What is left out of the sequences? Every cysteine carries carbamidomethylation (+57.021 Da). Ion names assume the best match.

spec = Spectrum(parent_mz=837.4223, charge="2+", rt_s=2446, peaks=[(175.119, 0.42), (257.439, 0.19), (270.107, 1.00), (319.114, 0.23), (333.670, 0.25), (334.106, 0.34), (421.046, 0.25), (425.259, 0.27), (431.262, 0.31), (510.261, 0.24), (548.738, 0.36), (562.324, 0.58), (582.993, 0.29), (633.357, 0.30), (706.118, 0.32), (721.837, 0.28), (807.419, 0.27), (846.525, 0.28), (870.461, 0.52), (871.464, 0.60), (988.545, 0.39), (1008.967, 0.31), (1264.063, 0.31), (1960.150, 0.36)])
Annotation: y1 175.119 | y3 425.259 | y4 562.324 | y5 633.357 | y8 988.545
Putative IDs:
1. ELDEQANQLAHHLR | 0.90
Modified residues: none | Calculated mass: 1672.8281 Da | Error: +1.1 ppm | Intensity explained: 22% | Bond coverage: 5 of 13 | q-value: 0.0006 | Observed mass: 1672.830 Da | Order not shown by the fragments: E1-A6, N7-L9, H12-L13

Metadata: Sample conditions: organism: Bacillus sp. Proteins were digested with trypsin.